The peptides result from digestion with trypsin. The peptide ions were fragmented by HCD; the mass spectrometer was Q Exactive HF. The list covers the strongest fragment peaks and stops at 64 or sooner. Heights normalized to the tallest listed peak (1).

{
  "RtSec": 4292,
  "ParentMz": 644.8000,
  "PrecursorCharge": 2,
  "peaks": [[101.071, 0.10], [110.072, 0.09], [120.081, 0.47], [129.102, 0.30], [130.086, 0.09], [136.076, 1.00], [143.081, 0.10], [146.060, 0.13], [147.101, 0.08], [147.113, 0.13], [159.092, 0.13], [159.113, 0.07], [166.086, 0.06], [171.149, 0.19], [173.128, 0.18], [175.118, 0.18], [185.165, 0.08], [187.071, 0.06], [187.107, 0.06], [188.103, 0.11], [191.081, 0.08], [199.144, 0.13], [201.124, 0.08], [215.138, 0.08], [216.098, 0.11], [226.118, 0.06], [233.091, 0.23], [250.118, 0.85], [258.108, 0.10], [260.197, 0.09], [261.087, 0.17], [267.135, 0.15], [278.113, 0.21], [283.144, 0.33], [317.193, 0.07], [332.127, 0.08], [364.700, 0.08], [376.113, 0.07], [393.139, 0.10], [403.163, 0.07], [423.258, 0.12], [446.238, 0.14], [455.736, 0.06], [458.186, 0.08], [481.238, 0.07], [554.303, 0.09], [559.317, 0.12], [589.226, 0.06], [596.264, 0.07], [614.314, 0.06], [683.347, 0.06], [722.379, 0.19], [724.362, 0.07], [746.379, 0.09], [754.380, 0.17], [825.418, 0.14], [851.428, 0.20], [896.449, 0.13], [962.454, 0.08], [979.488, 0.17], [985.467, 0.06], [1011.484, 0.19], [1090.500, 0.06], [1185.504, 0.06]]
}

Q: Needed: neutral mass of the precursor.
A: With 1.00728 as the proton mass, (m/z − 1.00728) × 2 = 1287.585 Da.

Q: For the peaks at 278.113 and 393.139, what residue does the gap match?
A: Peak-to-peak difference 115.026; matches aspartate (D), residue mass 115.027.

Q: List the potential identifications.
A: NYDAAAEMYIK
Confidence in the match: 99%

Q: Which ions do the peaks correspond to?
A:
147.113 → y1
260.197 → y2
423.258 → y3
554.303 → y4
683.347 → y5
754.380 → y6
825.418 → y7
896.449 → y8
1011.484 → y9
278.113 → b2
393.139 → b3
129.102 → y1-H2O
130.086 → y1-NH3
261.087 → b2-NH3
376.113 → b3-NH3
589.226 → b6-NH3
250.118 → a2
258.108 → internal DAA
332.127 → internal AEM
403.163 → internal AAEM
136.076 → Y immonium
Probably co-isolated: FYQEYIEAAR (2+, m/z 645.31): y1 175.118, y3 317.193, y4 446.238, y5 559.317, y6 722.379, y7 851.428, y8 979.488